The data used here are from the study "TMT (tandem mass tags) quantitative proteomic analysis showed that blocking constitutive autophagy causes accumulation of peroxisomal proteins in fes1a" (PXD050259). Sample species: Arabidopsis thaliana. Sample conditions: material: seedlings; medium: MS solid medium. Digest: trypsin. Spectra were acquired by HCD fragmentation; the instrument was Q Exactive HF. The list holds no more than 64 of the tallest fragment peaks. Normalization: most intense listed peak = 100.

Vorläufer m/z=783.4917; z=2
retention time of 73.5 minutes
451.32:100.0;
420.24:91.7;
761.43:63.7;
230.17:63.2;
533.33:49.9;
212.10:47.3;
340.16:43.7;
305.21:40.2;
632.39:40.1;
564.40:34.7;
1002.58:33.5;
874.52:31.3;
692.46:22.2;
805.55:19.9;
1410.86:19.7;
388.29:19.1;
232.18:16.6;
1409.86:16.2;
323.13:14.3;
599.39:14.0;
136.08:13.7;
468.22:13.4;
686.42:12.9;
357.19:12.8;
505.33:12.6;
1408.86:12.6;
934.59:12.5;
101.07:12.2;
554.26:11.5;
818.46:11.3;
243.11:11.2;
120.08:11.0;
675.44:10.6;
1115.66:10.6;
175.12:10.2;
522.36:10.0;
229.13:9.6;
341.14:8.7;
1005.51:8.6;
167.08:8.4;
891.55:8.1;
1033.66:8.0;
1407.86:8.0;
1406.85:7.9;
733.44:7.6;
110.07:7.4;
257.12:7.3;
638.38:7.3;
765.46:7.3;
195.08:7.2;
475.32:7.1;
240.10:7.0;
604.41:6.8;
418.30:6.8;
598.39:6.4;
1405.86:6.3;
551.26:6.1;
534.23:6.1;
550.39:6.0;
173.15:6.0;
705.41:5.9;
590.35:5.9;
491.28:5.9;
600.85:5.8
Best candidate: (+304.21)-DIVELQLK(+304.21)
Match confidence: almost certain, 99%
Not ruled out: none
PTMs: a TMTpro tag on the N-terminus and a TMTpro tag on K8 | Molecular formula: C59[13C]14H126N12[15N]4O20 | Theoretical neutral mass: 1564.9685 Da | Mass error: +0.2 ppm | Share of listed intensity explained: 51% | Cleavages seen: 7 of 7 | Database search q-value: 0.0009 | Neutral mass: 1564.969 Da | Residues the ladder does not order: none
Ion assignments: Q immonium (101.07), tag ion (305.21), b1 (420.24), y1 (451.32), a2 (505.33), b2 (533.33), y2 (564.40), b3 (632.39), y3-NH3 (675.44), y3 (692.46), a4 (733.44), b4 (761.43), y4 (805.55), b5 (874.52), y5 (934.59), b6 (1002.58), y6 (1033.66), b7 (1115.66)